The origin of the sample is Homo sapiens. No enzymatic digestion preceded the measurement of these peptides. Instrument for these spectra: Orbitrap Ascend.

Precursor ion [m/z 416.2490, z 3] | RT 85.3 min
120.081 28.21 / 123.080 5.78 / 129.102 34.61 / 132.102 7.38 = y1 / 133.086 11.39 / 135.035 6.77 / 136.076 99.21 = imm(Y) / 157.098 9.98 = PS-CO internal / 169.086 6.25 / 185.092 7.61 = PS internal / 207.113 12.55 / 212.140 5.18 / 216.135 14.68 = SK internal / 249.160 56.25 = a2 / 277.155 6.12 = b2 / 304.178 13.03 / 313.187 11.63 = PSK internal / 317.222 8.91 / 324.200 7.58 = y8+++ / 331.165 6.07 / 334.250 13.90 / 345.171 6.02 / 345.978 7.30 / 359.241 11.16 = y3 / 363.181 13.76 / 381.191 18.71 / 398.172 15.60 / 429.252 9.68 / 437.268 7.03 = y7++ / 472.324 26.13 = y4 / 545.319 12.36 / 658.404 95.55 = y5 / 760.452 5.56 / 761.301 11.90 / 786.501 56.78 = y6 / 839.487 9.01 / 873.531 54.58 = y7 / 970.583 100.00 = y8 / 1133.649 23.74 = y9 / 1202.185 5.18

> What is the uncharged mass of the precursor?
The calculation (m/z − 1.00728) × 3 returns 1245.725 Da.

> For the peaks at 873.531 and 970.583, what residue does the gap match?
The gap is 97.052, which matches proline (P), residue mass 97.053.

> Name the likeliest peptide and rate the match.
1. IYPSKWIARL: confident, 99%